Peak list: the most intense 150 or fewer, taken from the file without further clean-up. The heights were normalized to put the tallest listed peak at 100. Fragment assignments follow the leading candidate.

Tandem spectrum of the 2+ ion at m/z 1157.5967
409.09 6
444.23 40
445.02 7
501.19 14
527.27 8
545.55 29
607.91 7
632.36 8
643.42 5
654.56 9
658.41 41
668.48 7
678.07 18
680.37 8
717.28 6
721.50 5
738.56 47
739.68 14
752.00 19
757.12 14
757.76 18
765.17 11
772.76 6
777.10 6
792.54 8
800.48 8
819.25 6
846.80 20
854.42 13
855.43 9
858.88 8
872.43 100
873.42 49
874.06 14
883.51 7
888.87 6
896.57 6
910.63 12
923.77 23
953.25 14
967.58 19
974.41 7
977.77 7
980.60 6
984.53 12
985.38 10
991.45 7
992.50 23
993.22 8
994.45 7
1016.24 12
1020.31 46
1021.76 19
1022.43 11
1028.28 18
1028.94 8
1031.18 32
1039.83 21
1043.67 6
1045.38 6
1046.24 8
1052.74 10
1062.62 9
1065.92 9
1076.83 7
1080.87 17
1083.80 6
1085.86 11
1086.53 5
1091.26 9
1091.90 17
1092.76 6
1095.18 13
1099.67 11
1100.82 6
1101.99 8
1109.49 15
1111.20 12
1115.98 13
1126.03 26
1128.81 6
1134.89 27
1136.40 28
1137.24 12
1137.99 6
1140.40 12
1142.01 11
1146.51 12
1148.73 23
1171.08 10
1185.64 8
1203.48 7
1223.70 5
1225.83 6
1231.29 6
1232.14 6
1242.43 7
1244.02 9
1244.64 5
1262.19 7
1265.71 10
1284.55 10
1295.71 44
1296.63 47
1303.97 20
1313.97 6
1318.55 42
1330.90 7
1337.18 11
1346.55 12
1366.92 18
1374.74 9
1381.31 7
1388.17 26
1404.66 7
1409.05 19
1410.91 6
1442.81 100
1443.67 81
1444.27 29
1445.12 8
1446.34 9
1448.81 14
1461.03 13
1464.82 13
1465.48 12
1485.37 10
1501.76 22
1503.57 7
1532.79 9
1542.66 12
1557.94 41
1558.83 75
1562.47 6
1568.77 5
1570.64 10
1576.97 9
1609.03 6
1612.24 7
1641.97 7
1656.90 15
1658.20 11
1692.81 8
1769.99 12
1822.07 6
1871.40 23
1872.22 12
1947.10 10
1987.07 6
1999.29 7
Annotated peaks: 444.23: b2, 527.27: b3-H2O, 545.55: b3, 658.41: b4, 721.50: y6-NH3, 738.56: y6, 757.76: b5, 872.43: b6, 873.42: b6 isotope, 967.58: y8-NH3, 984.53: y8, 1148.73: precursor-H2O^2+, 1295.71: y11, 1330.90: b10, 1442.81: y12, 1443.67: y12 isotope, 1557.94: y13, 1558.83: b12-H2O, 1576.97: b12, 1656.90: y14, 1769.99: y15
Putative peptide: [TMT6plex]-VDTLVDFPLTMDLSAYER (confidence 0.99)
Modified residues: a TMT 6/10/11-plex tag on the N-terminus
Molecular formula: C101[13C]4H165N22[15N]O33S
Calculated monoisotopic mass: 2313.1765 Da
Precursor mass error: +1.0 ppm
Matched intensity: 34%
Bond coverage: 8 of 17
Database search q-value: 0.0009
Protein: ubiquitinyl hydrolase 1 (PAPYR_5347, A0ABQ8UNC9)
Location: 879-896
Organism: Paratrimastix pyriformis
Residues whose order the peaks leave open: V1-D2, P8-T10, M11-D12, L13-R18

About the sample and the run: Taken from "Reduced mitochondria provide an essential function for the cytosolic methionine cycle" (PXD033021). Organism: Paratrimastix pyriformis. Experimental condition: material: cells; tmt channels: differential centrifugation subcellular fractions (LOPIT). The protein sample was treated with trypsin for digestion. Instrument: Orbitrap Fusion; fragmentation: CID. MS2 resolution: low (0.5 m/z tolerance).